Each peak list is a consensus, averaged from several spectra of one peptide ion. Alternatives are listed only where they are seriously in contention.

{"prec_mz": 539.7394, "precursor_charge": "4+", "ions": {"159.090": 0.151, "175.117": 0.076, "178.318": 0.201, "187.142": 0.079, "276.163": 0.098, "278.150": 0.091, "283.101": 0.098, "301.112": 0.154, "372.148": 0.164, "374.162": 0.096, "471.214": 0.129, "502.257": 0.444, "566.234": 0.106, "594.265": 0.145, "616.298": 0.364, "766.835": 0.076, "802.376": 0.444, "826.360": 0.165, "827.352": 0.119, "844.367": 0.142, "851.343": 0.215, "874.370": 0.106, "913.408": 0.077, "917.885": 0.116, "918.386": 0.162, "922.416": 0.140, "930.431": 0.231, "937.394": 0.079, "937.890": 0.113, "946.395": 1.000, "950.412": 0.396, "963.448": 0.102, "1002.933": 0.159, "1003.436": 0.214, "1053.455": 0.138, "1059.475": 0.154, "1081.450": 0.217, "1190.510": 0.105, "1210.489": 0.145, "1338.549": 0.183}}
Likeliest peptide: DMYRPGMVM(+15.99)EQWNPETR [95%]
Mods: oxidation on M9; Chemical formula: C91H138N26O29S3; Backbone bonds with an ion: 10 of 16; Protein match: Multifunctional conjugation protein TraI (traI, P14565); Stretches of unproven order: D1-R4, P5-M7, P14-E15
Fragment matches:
- Imm-W, 159.090
- y1, 175.117
- y2, 276.163
- y4, 502.257
- b4, 566.234
- y5, 616.298
- y6, 802.376
- b7, 851.343
- y7-NH3, 913.408
- a8, 922.416
- y7, 930.431
- b8, 950.412
- y8, 1059.475

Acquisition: Origin (species): Escherichia coli. Fragmentation technique: HCD.